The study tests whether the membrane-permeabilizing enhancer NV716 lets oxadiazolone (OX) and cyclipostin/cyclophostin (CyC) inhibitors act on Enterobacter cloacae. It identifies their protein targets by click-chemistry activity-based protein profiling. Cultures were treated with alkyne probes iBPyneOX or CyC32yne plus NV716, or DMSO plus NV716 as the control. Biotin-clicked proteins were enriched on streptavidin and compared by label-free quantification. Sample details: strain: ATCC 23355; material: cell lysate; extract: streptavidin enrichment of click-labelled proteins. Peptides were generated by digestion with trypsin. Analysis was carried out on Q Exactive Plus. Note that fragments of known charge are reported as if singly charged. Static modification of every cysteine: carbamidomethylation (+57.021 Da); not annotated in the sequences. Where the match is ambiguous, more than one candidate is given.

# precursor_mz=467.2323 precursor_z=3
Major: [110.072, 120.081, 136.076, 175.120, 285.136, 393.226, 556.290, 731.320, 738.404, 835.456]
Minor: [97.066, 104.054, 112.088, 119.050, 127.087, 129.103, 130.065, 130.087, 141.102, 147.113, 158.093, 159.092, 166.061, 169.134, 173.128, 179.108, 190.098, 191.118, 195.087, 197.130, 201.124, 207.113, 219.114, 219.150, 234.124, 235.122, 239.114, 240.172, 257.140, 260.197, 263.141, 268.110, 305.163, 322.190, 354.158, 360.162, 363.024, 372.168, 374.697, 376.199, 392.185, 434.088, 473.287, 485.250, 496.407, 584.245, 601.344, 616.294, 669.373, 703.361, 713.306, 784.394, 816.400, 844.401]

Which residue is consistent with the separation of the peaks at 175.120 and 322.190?
For a gap of 147.070, the match is phenylalanine (F), with residue mass 147.068.

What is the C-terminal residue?
The residue is arginine (R).

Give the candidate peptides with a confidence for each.
FHSIMDIYAFR - 0.99

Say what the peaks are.
ion	m/z
y_1+	175.120
y_2+	322.190
y_3+	393.226
y_4+	556.290
y_5+	669.373
y_6+	784.394
b_2+	285.136
b_3+	372.168
b_4+	485.250
b_5+	616.294
b_6+	731.320
b_7+	844.401
y_1-NH3+	158.093
y_2-NH3+	305.163
y_3-NH3+	376.199
b_3-H2O+	354.158
b_4-H2O++	234.124
b_6-H2O+	713.306
a_2+	257.140
internal-SI-CO	173.128
internal-AF-CO	191.118
internal-SI	201.124
internal-AF	219.114
internal-IMD	360.162
internal-DIY	392.185
M immonium	104.054
H immonium	110.072
R-NH3 immonium	112.088
F immonium	120.081
Y immonium	136.076

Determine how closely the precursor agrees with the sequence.
Compared with the calculated m/z (467.2324), the error amounts to -0.3 ppm.

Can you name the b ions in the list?
b2, b3, b4, b5, b6 and b7.

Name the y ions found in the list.
y1, y2, y3, y4, y5 and y6.

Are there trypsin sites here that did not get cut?
None were missed.